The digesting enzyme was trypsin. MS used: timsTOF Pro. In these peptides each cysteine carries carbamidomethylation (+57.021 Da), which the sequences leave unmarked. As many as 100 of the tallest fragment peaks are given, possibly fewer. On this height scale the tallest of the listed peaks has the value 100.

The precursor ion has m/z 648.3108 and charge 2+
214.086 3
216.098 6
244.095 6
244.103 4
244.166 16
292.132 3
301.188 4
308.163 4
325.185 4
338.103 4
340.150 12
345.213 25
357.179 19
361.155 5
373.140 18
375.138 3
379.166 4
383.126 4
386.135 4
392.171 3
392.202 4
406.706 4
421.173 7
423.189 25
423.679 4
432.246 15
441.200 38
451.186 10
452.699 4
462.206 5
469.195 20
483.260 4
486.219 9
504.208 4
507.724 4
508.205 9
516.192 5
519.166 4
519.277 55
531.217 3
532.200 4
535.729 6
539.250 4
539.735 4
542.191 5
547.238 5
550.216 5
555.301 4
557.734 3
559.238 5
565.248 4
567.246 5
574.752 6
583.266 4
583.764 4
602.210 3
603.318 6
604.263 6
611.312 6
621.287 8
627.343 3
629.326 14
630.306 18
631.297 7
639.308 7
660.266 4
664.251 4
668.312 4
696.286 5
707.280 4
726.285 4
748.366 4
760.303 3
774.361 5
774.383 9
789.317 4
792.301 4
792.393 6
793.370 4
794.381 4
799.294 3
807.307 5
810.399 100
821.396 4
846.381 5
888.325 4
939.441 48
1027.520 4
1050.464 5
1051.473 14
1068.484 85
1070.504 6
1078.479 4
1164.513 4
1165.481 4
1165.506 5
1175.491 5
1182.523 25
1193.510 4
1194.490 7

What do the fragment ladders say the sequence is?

A neutral mass of 1294.607 Da follows from the precursor at m/z 648.3108 with charge 2+.

Here is the y series, read from the C-terminus and starting from water plus a proton (19.018):
y2 244.166: +225.148 = a gap that may be K + P (this step gives no order)
y3 345.213: +101.047 = T
y4 432.246: +87.033 = S
y5 519.277: +87.031 = S
y7 810.399: +291.122 = a gap that may be Q + Y (this step gives no order)
y8 939.441: +129.042 = E
y9 1068.484: +129.043 = E
y10 1182.523: +114.039 = N
From the last y ion to the whole peptide (MH+): 113.09 = L/I

b series (read from the N-terminus; start 1.007, a proton):
b 357.179: +356.172 = a gap of unknown composition
b 486.219: +129.040 = E

Putting the steps together: LNEE<291.122>SST<225.148>. This is not a full sequence. Mass does not tell L from I, so L stands for either.

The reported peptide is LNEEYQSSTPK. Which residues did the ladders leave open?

291.122: YQ, 291.122 by calculation
225.148: PK, 225.148 by calculation
The peptide's calculated mass is 1294.604 Da.

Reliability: 99%
Interpreted peaks: 216.098 = internal-QS, 244.095 = internal-NE, 244.166 = y2+, 292.132 = internal-YQ, 340.150 = b3-NH3+, 345.213 = y3+, 357.179 = b3+, 421.173 = internal-EYQ, 432.246 = y4+, 469.195 = b4-NH3+, 486.219 = b4+, 508.205 = internal-EYQS, 519.277 = y5+, 550.216 = internal-EEYQ, 629.326 = y6-H2O+, 630.306 = y6-NH3+, 639.308 = parent-H2O++, 792.393 = y7-H2O+, 793.370 = y7-NH3+, 810.399 = y7+, 939.441 = y8+, 1050.464 = y9-H2O+, 1068.484 = y9+, 1164.513 = y10-H2O+, 1165.506 = y10-NH3+, 1182.523 = y10+